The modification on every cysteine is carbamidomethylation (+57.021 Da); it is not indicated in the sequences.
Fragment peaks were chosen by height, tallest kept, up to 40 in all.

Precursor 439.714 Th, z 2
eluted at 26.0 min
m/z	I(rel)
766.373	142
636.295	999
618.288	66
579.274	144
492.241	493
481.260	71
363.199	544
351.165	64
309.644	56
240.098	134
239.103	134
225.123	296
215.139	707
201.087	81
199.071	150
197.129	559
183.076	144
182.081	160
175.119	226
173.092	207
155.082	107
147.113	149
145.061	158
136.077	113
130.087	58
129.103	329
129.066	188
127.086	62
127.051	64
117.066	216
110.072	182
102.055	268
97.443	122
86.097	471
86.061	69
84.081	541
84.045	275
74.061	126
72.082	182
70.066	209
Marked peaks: y1 +R 175.119, y3 +ST 363.199, y4 +E 492.241, y5 +S 579.274, y6 +G 636.295, y6-H2O 618.288, y6-H2O++ 309.644, b2-H2O 225.123, a1 102.055, a2 215.139, int GS-CO 117.066, int GS-H2O 127.051, int GS 145.061, immonium T 74.061, immonium E-H2O 84.045, immonium L/I 86.097
Ranking:
- ELGSESTR: 0.99
Modified residues: none | Molecular formula: C34H59N11O16 | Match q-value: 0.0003 | Source protein: [F-actin]-monooxygenase MICAL3 (Mical3, Q8CJ19) | Residues: 1635-1642 | Order not shown by the fragments: E1-L2, S6-T7

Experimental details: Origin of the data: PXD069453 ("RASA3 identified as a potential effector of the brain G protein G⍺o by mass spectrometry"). Material from Mus musculus was analysed. Digestion enzyme: trypsin. Instrument: Q Exactive Plus, HCD.